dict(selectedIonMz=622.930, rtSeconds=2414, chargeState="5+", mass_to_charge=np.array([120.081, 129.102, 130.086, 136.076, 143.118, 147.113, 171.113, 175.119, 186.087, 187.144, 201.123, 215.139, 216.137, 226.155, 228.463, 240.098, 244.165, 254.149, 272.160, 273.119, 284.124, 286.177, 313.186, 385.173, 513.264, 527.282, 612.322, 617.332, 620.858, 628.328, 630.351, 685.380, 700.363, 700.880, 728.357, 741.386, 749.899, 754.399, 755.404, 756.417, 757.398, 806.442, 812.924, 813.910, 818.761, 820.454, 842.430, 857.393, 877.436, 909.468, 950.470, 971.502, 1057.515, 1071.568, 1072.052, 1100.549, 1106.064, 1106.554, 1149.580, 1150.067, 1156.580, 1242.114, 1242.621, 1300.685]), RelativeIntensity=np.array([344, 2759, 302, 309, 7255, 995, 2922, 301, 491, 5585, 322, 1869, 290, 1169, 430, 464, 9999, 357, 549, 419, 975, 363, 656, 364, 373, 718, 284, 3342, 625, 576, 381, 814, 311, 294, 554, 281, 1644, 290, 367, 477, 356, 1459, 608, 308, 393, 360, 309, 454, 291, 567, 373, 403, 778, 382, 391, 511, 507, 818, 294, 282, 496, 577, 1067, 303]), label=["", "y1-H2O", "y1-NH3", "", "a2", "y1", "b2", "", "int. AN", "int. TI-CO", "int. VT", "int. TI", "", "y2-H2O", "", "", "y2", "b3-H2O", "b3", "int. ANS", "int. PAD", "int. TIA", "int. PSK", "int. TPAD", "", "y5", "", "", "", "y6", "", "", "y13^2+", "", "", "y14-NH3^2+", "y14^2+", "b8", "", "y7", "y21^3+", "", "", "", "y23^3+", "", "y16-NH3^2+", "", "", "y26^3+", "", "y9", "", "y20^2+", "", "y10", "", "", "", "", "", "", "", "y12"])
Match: AVTIANSPSKPSEKDSVVSLESQKTPADPK 0.99
Chemical formula: C133H224N36O49
Calculated mass: 3109.6143 Da
Intensity explained: 71%
Cleavages seen: 17 of 29
Organism: Homo sapiens
Observed mass: 3109.614 Da
Order not shown by the fragments: A1-V2, A5-S7, P11-S16, S19-L20, S22-Q23, P26-D28

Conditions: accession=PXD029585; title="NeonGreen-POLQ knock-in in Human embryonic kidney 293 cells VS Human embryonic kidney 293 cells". Origin (species): Homo sapiens. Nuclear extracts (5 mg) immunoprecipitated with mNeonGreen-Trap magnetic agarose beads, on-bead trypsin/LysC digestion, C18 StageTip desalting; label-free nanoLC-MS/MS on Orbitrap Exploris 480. Conditions of this sample: strain: HEK-293T; material: nuclear extract; extract: mNeonGreen-Trap immunoprecipitation. The digestion used trypsin. Fragmentation: HCD; instrument: Orbitrap Exploris 480.